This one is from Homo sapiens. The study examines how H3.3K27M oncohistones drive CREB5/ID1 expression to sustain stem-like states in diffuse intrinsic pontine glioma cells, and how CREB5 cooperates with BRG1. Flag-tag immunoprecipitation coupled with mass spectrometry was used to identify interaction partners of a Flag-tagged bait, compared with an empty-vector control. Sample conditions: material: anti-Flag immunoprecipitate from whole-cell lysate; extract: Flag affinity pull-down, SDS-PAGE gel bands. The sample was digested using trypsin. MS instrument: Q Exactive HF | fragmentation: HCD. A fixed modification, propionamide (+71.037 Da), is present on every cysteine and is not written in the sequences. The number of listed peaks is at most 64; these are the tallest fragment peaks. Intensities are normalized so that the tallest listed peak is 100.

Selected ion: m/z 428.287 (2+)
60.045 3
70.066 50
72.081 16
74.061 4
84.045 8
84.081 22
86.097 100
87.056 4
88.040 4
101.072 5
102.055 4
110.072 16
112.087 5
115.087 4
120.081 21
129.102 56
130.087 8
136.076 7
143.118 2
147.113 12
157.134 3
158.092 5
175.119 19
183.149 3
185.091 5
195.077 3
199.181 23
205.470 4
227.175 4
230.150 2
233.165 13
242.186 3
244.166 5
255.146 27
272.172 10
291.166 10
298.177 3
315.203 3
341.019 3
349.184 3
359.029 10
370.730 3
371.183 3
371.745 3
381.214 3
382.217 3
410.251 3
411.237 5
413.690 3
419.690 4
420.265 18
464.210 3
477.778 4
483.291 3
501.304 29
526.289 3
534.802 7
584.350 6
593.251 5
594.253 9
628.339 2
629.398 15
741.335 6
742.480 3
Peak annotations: 147.113: y1 +K, 291.166: y3 +SG, 501.304: y5 +PI, 629.398: y6 +K, 315.203: y6(2+), 742.480: y7 +L, 371.745: y7(2+), 227.175: b2 +LL, 129.102: y1-H2O, 130.087: y1-NH3, 483.291: y5-H2O, 199.181: a2, 242.186: internal LK, 298.177: internal PIS, 60.045: imm(S), 70.066: imm(P), 84.081: imm(K-NH3), 86.097: imm(L/I)
Proposed sequence: LLKPISGK
Assignment confidence: 0.95
Mods: none
Formula: C40H74N10O10
Calculated mass: 854.5589 Da
Share of listed intensity explained: 53%
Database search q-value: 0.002
Source protein: Histone-lysine N-methyltransferase NSD2 (NSD2, O96028)